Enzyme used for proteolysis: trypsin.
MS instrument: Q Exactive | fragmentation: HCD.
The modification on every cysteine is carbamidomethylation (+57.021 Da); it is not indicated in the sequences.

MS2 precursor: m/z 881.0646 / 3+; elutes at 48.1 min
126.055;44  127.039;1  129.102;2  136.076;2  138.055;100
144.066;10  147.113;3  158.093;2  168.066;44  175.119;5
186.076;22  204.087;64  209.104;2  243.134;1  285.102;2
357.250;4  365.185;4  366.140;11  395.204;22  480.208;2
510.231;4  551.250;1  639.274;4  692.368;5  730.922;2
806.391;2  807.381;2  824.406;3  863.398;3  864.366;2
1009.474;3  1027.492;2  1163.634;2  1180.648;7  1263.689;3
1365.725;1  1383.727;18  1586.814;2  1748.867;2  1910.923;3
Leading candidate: HAN(HexNAc4Hex4)WTLTPLK, 0.90
Precursor mass error: +1.2 ppm | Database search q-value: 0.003 | Stretches of unproven order: H1-A2, N3-T7, P8-L9
Explained peaks: HexNAc fragment oxonium (138.06), HexNAc oxonium (204.09), HexNAc-2H2O oxonium (168.07), HexNAc-H2O oxonium (186.08), Y1 (1383.73), HexHexNAc oxonium (366.14), HexNAc fragment oxonium (144.07), Y0 (1180.65), Y1²⁺ (692.37), y3 (357.25), Y4 (1910.92), b7 (824.41), y1 (147.11), b7-H2O (806.39), y1-H2O (129.10), Y3 (1748.87), Y2 (1586.81), b2 (209.10), b7-NH3 (807.38)